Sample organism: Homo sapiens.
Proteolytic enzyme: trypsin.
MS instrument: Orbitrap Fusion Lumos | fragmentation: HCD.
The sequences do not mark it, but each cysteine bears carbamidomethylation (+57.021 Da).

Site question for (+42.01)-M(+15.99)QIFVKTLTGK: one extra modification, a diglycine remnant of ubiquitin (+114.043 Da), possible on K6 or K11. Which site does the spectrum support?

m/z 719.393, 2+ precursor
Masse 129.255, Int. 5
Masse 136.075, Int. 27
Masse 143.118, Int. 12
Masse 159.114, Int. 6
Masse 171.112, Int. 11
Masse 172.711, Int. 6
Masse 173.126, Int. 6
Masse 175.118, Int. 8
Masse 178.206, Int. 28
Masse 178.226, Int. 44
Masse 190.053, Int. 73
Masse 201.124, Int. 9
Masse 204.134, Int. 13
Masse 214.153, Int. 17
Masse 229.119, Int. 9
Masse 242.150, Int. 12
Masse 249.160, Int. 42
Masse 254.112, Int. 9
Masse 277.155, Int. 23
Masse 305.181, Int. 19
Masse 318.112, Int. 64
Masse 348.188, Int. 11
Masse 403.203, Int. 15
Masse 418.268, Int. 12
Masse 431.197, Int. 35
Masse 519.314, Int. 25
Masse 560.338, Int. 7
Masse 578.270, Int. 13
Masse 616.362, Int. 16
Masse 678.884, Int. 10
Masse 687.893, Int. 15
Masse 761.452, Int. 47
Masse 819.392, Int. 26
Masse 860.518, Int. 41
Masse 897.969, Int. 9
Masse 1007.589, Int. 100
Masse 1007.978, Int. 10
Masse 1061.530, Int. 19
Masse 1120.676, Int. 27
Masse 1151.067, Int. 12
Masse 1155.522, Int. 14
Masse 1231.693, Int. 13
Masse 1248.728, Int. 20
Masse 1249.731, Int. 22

Site assignment: K6 ((+42.01)-M(+15.99)QIFVK(+114.04)TLTGK). Ion(s) y2 at 204.134, y3 at 305.181 and y5 at 519.314: match for K6, no match for K11.

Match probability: 99%
Assigned peaks: 190.05 is b1 | 204.13 is y2 | 214.15 is internal QI-CO | 242.15 is internal QI | 254.11 is b2-CH4SO | 305.18 is y3 | 318.11 is b2 | 403.20 is a3 | 418.27 is y4 | 431.20 is b3 | 519.31 is y5 | 578.27 is b4 | 616.36 is y10-NH3²⁺ | 761.45 is y6 | 860.52 is y7 | 1007.59 is y8 | 1120.68 is y9 | 1231.69 is y10-NH3 | 1248.73 is y10 | 1249.73 is y10 isotope